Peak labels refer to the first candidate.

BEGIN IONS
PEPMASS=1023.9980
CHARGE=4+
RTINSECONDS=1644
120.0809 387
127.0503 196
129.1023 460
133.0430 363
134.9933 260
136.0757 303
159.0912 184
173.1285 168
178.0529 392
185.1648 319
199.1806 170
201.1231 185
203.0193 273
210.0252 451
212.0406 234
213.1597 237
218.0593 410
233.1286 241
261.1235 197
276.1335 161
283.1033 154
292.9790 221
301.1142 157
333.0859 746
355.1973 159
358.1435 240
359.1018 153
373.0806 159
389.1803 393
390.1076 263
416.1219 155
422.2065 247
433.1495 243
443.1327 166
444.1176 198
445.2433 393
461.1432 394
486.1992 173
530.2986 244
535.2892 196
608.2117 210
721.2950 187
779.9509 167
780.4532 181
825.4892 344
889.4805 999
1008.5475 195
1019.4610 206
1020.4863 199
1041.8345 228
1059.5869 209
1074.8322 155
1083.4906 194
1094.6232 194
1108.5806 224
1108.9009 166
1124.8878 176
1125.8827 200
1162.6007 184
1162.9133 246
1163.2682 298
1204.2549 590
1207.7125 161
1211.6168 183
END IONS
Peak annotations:
422.2065	y3
535.2892	y4
889.4805	y7
445.2433	y7^2+
1059.5869	y9
530.2986	y9^2+
1083.4906	y18^2+
1124.8878	y29^3+
1162.6007	y30^3+
1211.6168	y31^3+
218.0593	b2
333.0859	b3
390.1076	b4
461.1432	b5
608.2117	b6
721.2950	b7
129.1023	y1-H2O
443.1327	b5-H2O
133.0430	a1
433.1495	a5
276.1335	int. GAF
301.1142	int. GDGA
355.1973	int. PEK
358.1435	int. EPM
486.1992	int. PMEQ
120.0809	imm F
Sequence: C[Carbamidomethyl]GDGAFLLTTTPRPVIVEPMEQFDDEDGLPEKLM[Oxidation]QK, strong, 90%
Modifications: carbamidomethylation on C1 and oxidation on M34
Calculated monoisotopic mass: 4091.9530 Da
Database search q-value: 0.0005
Protein match: Paraspeckle component 1 (Pspc1, Q8R326)
Measured neutral mass: 4091.963 Da
Residues whose order the peaks leave open: C1-G2, L8-E18, P19-D27, G28-L29, P30-K32, M34-K36

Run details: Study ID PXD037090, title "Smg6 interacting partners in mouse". Species: Mus musculus. Experimental condition: material: testis lysate; treatment: immunoprecipitation with anti-SMG7. The peptides result from digestion with trypsin. Instrument and fragmentation method: LTQ Orbitrap Elite, HCD.